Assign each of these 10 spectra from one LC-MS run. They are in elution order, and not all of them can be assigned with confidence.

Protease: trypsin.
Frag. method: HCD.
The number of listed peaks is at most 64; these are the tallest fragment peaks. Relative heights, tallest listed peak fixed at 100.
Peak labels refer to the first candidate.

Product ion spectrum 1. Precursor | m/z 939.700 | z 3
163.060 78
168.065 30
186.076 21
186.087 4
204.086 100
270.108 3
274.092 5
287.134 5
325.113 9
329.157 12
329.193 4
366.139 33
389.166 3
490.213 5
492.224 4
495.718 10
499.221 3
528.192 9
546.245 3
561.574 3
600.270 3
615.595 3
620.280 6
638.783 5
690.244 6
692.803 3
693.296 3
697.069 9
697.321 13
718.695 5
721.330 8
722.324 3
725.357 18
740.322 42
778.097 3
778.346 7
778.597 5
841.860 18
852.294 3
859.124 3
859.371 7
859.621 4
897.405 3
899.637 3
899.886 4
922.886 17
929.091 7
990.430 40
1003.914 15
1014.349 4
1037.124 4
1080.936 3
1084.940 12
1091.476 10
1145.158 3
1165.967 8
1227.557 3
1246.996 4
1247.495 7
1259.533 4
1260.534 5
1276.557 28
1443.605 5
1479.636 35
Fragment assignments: 492.224 is y4, 620.280 is y6 +GA, 721.330 is y7 +T, 990.430 is y10 +PGD, 495.718 is y10++, 1091.476 is y11 +T, 546.245 is y11++, 186.087 is b2 +NA, 287.134 is b3 +T, 270.108 is b3-NH3, 168.065 is HexNAc-2H2O, 186.076 is HexNAc-H2O, 204.086 is HexNAc, 366.139 is HexHexNAc, 528.192 is Hex2HexNAc, 561.574 is Y2+++, 615.595 is Y3+++, 638.783 is Y0++, 740.322 is Y1++, 841.860 is Y2++, 922.886 is Y3++, 1003.914 is Y4++, 1084.940 is Y5++, 1276.557 is Y0, 1479.636 is Y1
Sequence: N(HexNAc2Hex7)ATPGDTGAGC(cam)QK
Confidence: fairly high, 90%
Neutral mass: 2816.078 Da
Order taken from the database: N1-A2, P4-D6, G8-A9, G10-K13

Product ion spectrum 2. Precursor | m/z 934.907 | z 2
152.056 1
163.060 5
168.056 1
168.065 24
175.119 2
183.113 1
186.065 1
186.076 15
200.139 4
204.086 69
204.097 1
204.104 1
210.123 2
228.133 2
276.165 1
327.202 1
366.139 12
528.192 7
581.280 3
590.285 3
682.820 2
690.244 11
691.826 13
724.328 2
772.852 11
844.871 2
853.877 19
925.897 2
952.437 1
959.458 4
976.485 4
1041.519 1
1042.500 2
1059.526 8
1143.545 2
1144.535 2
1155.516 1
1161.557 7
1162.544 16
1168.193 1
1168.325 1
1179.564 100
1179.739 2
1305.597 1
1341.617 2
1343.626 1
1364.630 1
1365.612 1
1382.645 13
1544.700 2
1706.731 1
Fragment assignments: 175.119 is y1 +R, 276.165 is y2 +T, 228.133 is b2 +QV, 327.202 is b3 +V, 210.123 is b2-H2O, 200.139 is a2, 168.065 is HexNAc-2H2O, 186.076 is HexNAc-H2O, 204.086 is HexNAc, 366.139 is HexHexNAc, 528.192 is Hex2HexNAc, 772.852 is Y2+Fuc++, 1341.617 is Y1+Fuc, 1544.700 is Y2+Fuc
Sequence: QVVEN(HexNAc2Hex2Fuc1)M(ox)TR
Confidence: fairly high, 90%
Neutral mass: 1867.799 Da
Order taken from the database: Q1-V2, E4-M6

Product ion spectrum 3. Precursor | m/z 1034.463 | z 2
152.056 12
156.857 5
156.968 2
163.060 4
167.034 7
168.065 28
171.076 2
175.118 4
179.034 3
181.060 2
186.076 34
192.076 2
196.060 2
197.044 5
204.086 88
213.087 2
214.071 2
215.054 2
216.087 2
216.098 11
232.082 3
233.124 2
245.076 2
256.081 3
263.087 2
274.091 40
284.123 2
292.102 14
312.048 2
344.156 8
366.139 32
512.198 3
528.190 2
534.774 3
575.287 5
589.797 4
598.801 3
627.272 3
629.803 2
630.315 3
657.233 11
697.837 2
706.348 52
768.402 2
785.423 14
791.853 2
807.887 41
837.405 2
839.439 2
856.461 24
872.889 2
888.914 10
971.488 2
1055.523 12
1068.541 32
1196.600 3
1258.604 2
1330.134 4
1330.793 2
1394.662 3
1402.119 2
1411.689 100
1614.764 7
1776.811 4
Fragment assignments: 175.118 is y1 +R, 575.287 is y6, 785.423 is y8 +PL, 856.461 is y9 +A, 971.488 is y10 +D, 1068.541 is y11 +P, 534.774 is y11++, 1196.600 is y12 +Q, 598.801 is y12++, 216.098 is b2 +SQ, 344.156 is b3 +Q, 627.272 is b6 +PDA, 837.405 is b8 +PL, 768.402 is y8-NH3, 839.439 is y9-NH3, 589.797 is y12-H2O++, 168.065 is HexNAc-2H2O, 186.076 is HexNAc-H2O, 204.086 is HexNAc, 274.091 is NeuAc-H2O, 292.102 is NeuAc, 366.139 is HexHexNAc, 657.233 is HexHexNAcNeuAc, 706.348 is Y0++, 807.887 is Y1++, 1411.689 is Y0, 1614.764 is Y1, 213.087 is internal PD, 284.123 is internal PDA
Sequence: SQQPDAPLGTGANR, carrying O-linked sugar of composition HexNAc1Hex1NeuAc1 (+656.228 Da) at an undetermined site
Confidence: fairly high, 90%
Neutral mass: 2066.911 Da

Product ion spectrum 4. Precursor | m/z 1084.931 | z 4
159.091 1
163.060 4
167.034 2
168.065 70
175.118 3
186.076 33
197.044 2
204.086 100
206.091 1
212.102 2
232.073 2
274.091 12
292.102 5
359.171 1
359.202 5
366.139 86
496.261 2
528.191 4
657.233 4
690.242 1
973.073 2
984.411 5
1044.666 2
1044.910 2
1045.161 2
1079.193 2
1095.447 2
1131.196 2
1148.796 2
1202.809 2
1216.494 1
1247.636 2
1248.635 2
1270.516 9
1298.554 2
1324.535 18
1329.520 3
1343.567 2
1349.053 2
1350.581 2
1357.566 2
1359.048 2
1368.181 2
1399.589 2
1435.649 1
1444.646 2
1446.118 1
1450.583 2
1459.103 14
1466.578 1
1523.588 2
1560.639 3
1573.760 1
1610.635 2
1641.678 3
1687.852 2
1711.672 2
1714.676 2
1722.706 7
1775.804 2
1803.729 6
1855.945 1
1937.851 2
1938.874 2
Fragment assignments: 175.118 is y1 +R, 359.202 is y3 +PS, 496.261 is y4 +H, 984.411 is y8, 1329.520 is y11 +GC(cam)Q, 1466.578 is y12 +H, 1523.588 is y13 +G, 1610.635 is y14 +S, 1711.672 is y15 +T, 232.073 is b2 +C(cam)A, 1270.516 is b22++, 1095.447 is y9-NH3, 168.065 is HexNAc-2H2O, 186.076 is HexNAc-H2O, 204.086 is HexNAc, 366.139 is HexHexNAc, 528.191 is Hex2HexNAc, 973.073 is Y1+++, 1148.796 is Y4+++, 1202.809 is Y5+++, 1357.566 is Y0++, 1459.103 is Y1++, 1560.639 is Y2++, 1641.678 is Y3++, 1803.729 is Y5++, 212.102 is internal PN, 359.171 is internal PNF, 159.091 is Imm-W
Sequence: C(cam)APNFWNLTSGHGC(cam)QPC(cam)AC(cam)HPSR plus an N-glycan near 1623 Da; its composition is open
Confidence: fairly high, 90%
Neutral mass: 4335.695 Da

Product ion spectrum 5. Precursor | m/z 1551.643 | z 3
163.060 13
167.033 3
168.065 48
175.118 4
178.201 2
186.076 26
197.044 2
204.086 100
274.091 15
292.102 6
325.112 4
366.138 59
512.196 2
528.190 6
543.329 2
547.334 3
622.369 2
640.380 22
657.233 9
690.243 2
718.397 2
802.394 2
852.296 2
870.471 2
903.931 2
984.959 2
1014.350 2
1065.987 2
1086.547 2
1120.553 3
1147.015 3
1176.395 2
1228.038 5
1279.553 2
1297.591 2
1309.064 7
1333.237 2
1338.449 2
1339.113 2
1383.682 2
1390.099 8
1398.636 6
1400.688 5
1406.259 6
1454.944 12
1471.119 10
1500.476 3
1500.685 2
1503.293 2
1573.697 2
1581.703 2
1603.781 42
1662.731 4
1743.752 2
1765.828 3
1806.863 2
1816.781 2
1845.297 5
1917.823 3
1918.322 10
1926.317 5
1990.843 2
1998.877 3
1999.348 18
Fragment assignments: none made
Sequence: no confident match
Neutral mass: 4651.907 Da

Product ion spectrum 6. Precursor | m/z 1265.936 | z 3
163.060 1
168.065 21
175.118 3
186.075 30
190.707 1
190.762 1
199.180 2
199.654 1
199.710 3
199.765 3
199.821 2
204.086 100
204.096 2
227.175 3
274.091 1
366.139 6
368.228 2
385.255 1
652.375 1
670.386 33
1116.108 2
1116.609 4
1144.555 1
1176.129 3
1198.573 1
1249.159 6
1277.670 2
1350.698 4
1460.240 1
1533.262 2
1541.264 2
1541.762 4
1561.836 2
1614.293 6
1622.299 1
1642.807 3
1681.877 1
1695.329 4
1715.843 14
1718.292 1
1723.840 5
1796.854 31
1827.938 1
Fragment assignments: 175.118 is y1 +R, 385.255 is y3 +PL, 670.386 is y6 +PTS, 227.175 is b2 +II, 368.228 is y3-NH3, 652.375 is y6-H2O, 199.180 is a2, 168.065 is HexNAc-2H2O, 186.075 is HexNAc-H2O, 204.086 is HexNAc, 366.139 is HexHexNAc, 1176.129 is Y1++, 1249.159 is Y1+Fuc++, 1277.670 is Y2++, 1350.698 is Y2+Fuc++
Sequence: IIVPLNNREN(HexNAc5Hex3Fuc1)ISDPTSPLR
Confidence: fairly high, 90%
Neutral mass: 3794.786 Da
Order taken from the database: V3-D13, P14-S16, P17-L18

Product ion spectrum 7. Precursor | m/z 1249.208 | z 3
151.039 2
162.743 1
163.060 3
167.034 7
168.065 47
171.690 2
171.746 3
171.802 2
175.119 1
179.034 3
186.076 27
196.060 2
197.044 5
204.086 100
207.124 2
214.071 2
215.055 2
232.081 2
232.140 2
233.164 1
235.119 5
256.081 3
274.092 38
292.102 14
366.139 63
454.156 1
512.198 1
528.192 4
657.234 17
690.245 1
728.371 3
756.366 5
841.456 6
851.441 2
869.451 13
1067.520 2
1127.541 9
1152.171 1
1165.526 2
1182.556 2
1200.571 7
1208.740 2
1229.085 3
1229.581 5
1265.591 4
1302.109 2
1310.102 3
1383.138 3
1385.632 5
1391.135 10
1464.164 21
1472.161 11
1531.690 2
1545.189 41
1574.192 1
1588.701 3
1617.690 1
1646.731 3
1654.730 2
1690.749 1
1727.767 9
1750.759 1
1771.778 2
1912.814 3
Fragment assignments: 175.119 is y1 +R, 232.140 is y2 +G, 1182.556 is y11, 756.366 is b7, 869.451 is b8 +L, 1165.526 is y11-NH3, 851.441 is b8-H2O, 233.164 is a2, 728.371 is a7, 841.456 is a8, 168.065 is HexNAc-2H2O, 186.076 is HexNAc-H2O, 204.086 is HexNAc, 274.092 is NeuAc-H2O, 292.102 is NeuAc, 366.139 is HexHexNAc, 512.198 is HexHexNAcFuc, 528.192 is Hex2HexNAc, 657.234 is HexHexNAcNeuAc, 1127.541 is Y1++, 1200.571 is Y1+Fuc++, 1229.085 is Y2++, 1302.109 is Y2+Fuc++, 1310.102 is Y3++, 1391.135 is Y4++, 1472.161 is Y5++, 207.124 is internal PH-CO, 235.119 is internal PH, 1229.581 is Y2++ isotope
Sequence: FLSSSPHLPPSSYFN(HexNAc3Hex4Fuc1NeuAc1)ASGR
Confidence: fairly high, 90%
Neutral mass: 3744.602 Da
Order taken from the database: F1-H7, P9-S17

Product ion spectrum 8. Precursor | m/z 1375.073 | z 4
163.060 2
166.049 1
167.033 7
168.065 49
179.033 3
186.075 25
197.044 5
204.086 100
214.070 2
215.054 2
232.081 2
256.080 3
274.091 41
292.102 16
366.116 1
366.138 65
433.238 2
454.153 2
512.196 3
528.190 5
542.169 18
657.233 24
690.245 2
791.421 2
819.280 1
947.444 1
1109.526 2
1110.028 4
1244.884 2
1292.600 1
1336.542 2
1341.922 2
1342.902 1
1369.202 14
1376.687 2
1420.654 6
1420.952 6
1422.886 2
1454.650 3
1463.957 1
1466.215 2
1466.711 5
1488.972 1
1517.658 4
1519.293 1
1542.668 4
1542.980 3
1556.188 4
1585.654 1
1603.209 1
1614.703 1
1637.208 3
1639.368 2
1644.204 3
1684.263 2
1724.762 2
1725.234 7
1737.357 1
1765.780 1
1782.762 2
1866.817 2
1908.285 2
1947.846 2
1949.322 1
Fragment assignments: none made
Sequence: none found
Neutral mass: 5496.263 Da

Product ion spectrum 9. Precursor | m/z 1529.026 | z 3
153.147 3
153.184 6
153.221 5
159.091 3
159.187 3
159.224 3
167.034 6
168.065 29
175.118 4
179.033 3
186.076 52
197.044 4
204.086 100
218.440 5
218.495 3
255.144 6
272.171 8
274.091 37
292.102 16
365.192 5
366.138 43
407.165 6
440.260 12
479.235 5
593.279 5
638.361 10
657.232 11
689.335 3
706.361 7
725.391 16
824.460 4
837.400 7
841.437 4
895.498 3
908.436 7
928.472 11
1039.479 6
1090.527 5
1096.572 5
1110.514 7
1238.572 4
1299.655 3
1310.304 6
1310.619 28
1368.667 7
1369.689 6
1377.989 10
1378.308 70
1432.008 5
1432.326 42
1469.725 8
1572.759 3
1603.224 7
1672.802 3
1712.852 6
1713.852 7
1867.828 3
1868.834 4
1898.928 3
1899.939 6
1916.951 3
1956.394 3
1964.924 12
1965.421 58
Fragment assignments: 175.118 is y1 +R, 272.171 is y2 +P, 440.260 is y4 +PA, 638.361 is y6 +PT, 725.391 is y7 +S, 824.460 is y8 +V, 895.498 is y9 +A, 1096.572 is y11 +SN, 1469.725 is y15, 1712.852 is y18 +GSV, 1898.928 is y19 +W, 365.192 is b4, 479.235 is b5 +N, 593.279 is b6 +N, 706.361 is b7 +L, 837.400 is b8 +M, 908.436 is b9 +A, 1039.479 is b10 +M, 1110.514 is b11 +A, 1238.572 is b12 +Q, 1867.828 is b18, 255.144 is y2-NH3, 1603.224 is y31-H2O++, 689.335 is b7-NH3, 168.065 is HexNAc-2H2O, 186.076 is HexNAc-H2O, 204.086 is HexNAc, 274.091 is NeuAc-H2O, 292.102 is NeuAc, 366.138 is HexHexNAc, 657.232 is HexHexNAcNeuAc, 1964.924 is Y0++, 159.091 is Imm-W, 1713.852 is y18 isotope, 1868.834 is b18 isotope, 1899.939 is y19 isotope
Sequence: GVAHNNLMAMAQETGDNLYWGSVTGSQSNAVSPTPAPR and O-linked sugar of composition HexNAc1Hex1NeuAc1 (+656.228 Da), position not fixed by the fragments
Confidence: fairly high, 90%
Neutral mass: 4584.056 Da

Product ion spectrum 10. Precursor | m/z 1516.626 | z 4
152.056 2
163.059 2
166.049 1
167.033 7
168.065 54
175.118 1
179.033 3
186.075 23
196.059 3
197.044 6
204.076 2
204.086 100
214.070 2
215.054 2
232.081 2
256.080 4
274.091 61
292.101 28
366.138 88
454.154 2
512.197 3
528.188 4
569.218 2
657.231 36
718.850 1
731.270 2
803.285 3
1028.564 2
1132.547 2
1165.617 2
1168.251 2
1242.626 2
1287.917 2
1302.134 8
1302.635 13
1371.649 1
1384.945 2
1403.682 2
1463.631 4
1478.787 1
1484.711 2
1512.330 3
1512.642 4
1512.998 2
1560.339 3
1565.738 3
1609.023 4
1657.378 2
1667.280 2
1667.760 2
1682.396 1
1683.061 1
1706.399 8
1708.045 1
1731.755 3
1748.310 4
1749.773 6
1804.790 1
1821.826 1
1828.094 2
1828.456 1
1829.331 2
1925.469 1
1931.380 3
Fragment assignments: 175.118 is y1 +R, 1028.564 is y8, 1165.617 is y9 +H, 1478.787 is y12 +AEI, 168.065 is HexNAc-2H2O, 186.075 is HexNAc-H2O, 204.086 is HexNAc, 274.091 is NeuAc-H2O, 292.101 is NeuAc, 366.138 is HexHexNAc, 512.197 is HexHexNAcFuc, 528.188 is Hex2HexNAc, 657.231 is HexHexNAcNeuAc, 1302.134 is Y1++, 1403.682 is Y2++, 1484.711 is Y3++, 1565.738 is Y4++, 1302.635 is Y1++ isotope
Sequence: FN(HexNAc6Hex7Fuc1NeuAc4)LTETSEAEIHQSFQHLLR
Confidence: fairly high, 90%
Neutral mass: 6062.475 Da
Order taken from the database: F1-E8, A9-I11, Q13-L19